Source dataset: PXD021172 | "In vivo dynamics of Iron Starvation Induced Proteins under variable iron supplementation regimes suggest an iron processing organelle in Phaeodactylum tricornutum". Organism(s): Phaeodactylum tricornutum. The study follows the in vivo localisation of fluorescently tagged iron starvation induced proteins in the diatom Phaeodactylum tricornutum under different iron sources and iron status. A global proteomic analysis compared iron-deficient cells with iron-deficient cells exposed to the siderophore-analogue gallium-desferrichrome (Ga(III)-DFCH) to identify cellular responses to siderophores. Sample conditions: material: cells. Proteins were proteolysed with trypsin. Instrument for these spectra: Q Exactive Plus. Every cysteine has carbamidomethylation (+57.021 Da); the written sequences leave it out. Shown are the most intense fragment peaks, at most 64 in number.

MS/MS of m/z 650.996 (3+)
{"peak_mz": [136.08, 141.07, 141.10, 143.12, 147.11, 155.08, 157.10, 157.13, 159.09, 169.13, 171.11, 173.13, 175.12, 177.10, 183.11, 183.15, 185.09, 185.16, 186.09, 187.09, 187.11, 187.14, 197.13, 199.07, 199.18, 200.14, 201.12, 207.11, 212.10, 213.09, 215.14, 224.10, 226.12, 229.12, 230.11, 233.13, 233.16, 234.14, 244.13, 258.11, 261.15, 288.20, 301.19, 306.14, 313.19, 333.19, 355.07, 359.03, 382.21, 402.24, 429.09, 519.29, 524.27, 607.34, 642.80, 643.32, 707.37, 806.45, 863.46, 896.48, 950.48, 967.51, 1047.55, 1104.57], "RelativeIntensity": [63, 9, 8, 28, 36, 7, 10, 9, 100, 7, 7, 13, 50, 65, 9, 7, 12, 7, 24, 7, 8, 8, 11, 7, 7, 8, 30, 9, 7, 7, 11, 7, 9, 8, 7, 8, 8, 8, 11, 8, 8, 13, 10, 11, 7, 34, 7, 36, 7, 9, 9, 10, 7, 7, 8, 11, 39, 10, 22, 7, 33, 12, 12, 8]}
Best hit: QTIGFNWGPSGVSTSVWK
Reliability: confident, 99%
Competing matches: none close
Modifications: none; Molecular formula: C90H131N23O26; Theoretical neutral mass: 1949.9636 Da; Bonds covered: 10 of 17; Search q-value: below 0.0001; From protein: Nitrate reductase (Q5EZ46); Organism: Phaeodactylum tricornutum; Order taken from the database: Q1-T2, I3-W7, S13-T14, S15-V16
Annotated peaks: y1 (147.11), immonium W (159.09), b2-H2O (212.10), b2-NH3 (213.09), int(SGV-H2O) (226.12), b2 (230.11), int(SGV) (244.13), y2 (333.19), b4-H2O (382.21), y4 (519.29), y10++ (524.27), b6-H2O (643.32), y6 (707.37), y7 (806.45), y8 (863.46), y9 (950.48), y10 (1047.55), y11 (1104.57)